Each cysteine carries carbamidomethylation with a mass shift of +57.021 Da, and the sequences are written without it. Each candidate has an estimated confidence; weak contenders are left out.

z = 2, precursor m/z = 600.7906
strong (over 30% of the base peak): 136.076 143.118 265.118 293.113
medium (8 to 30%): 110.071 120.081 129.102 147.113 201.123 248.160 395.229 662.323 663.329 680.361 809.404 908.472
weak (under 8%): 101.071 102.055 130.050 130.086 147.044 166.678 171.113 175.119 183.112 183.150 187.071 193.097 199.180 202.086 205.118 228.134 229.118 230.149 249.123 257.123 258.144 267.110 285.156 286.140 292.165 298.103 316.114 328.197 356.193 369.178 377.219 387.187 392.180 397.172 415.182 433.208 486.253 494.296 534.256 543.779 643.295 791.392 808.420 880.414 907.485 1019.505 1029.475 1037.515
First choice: YEVQ[Deamidated]GEVFTK (confident, 99%)
Molecular formula: C55H81N11O19 | Calculated mass: 1199.5710 Da | Matched intensity: 74% | Bonds covered: 8 of 9 | Protein match: C-reactive protein (CRP, P02741) | Location: 210-219 | Neutral mass: 1199.567 Da
Fragment matches:
- y1+, 147.11
- y2+, 248.16
- y3+, 395.23
- y4+, 494.30
- y6+, 680.36
- y7+, 809.40
- y8+, 908.47
- y9+, 1037.52
- b2+, 293.11
- b3+, 392.18
- y1-H2O+, 129.10
- y1-NH3+, 130.09
- y2-H2O+, 230.15
- y3-H2O+, 377.22
- y6-NH3+, 663.33
- y7-H2O+, 791.39
- y9-H2O+, 1019.51
- a2+, 265.12
- int. Q[Deamidated]G, 187.07
- int. EV-CO, 201.12
- int. EV, 229.12
- int. FT, 249.12
- int. VQ[Deamidated]G, 286.14
- int. Q[Deamidated]GE-H2O, 298.10
- int. Q[Deamidated]GE, 316.11
- int. EVQ[Deamidated]G, 415.18
- int. GEVF, 433.21
- imm E, 102.06
- imm F, 120.08
- imm Y, 136.08

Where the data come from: In terms of species, the sample is from Homo sapiens. Experimental condition: clinical group: histologically normal; time: adult; material: liver; extract: basic reversed-phase peptide fractionation; method: basic reversed-phase fractionation, LTQ Orbitrap Velos; fraction: 22. Protein cleavage by trypsin. MS/MS fragmentation: HCD.